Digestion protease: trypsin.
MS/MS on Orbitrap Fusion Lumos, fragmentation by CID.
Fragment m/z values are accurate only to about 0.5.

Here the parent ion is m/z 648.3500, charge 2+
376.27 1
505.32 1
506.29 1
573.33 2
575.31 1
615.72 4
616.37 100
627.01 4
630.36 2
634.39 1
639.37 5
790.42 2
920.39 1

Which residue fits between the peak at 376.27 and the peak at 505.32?
The interval measures 129.05 and matches glutamate (E), residue mass 129.04.

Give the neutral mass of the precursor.
Subtract 1.00728 from the m/z and multiply the result by 2: 1294.685 Da.

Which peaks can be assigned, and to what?
m/z 376.27: y1 +K(+229.16)
m/z 505.32: y2 +E
m/z 790.42: y5 +GVE
m/z 920.39: b6
m/z 616.37: y3-H2O
m/z 639.37: precursor-H2O++

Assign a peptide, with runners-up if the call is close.
(+229.16)-M(+15.99)EGVEEK(+229.16)
P(correct): 98%

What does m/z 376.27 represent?
m/z 376.27 is y1: the last residue (K), charge 1+.